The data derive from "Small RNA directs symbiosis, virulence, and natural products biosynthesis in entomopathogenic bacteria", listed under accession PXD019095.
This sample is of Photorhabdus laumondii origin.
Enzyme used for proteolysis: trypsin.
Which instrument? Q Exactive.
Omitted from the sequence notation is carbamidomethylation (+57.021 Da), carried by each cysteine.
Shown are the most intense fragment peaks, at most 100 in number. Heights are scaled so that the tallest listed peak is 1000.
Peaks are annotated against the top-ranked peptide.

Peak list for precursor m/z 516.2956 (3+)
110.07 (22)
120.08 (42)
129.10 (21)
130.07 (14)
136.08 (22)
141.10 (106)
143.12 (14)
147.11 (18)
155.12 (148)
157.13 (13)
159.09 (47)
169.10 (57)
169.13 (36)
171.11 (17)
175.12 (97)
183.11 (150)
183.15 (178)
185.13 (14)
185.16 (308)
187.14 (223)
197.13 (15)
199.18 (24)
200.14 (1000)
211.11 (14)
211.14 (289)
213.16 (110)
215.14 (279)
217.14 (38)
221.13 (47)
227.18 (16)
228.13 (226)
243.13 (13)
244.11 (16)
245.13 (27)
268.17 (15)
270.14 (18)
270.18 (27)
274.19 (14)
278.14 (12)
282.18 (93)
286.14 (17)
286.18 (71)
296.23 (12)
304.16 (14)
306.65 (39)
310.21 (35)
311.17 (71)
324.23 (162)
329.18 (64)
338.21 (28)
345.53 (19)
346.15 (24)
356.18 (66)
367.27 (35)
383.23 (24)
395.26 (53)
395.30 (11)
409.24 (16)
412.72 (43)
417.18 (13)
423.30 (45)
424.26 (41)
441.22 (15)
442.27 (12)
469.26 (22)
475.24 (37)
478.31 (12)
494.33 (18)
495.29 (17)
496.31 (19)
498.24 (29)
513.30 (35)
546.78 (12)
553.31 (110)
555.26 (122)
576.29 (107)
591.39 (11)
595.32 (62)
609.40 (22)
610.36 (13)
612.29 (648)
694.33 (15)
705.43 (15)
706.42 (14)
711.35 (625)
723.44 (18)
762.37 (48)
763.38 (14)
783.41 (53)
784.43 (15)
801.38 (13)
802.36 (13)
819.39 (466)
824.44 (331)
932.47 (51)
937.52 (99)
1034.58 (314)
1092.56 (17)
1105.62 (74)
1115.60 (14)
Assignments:
- 110.07: immonium H
- 141.10: AP-CO internal
- 157.13: LA-CO internal
- 169.10: AP internal
- 175.12: y1
- 183.15: PL-CO internal
- 185.13: LA internal
- 185.16: IV-CO internal
- 187.14: IT-CO internal
- 197.13: IT-H2O internal
- 199.18: LI-CO internal
- 200.14: a2
- 211.11: b2-NH3
- 211.14: PL internal
- 213.16: IV internal
- 215.14: IT internal
- 227.18: LI internal
- 228.13: b2
- 268.17: TLA-H2O internal
- 270.18: IVG internal
- 278.14: y5++
- 282.18: LAP internal
- 286.18: TLA internal
- 304.16: y2
- 306.65: y6++
- 311.17: b3-H2O
- 324.23: PLI internal
- 329.18: b3
- 356.18: y7++
- 383.23: TLAP internal
- 395.26: LAPL internal
- 412.72: y8++
- 423.30: PLIV internal
- 424.26: b4-H2O
- 441.22: y3
- 442.27: b4
- 469.26: y9++
- 495.29: b5-H2O
- 498.24: y4
- 513.30: b5
- 553.31: y11++
- 555.26: y5
- 610.36: b6
- 612.29: y6
- 694.33: y7-NH3
- 705.43: b7-H2O
- 706.42: b7-NH3
- 711.35: y7
- 723.44: b7
- 824.44: y8
- 937.52: y9
- 1034.58: y10
- 1105.62: y11
Suggested sequence: NITLAPLIVGGGHER, confident
Mods: none | Formula: C68H115N21O20 | Calculated mass: 1545.8627 Da | Error: +1.4 ppm | Backbone bonds with an ion: 13 of 14 | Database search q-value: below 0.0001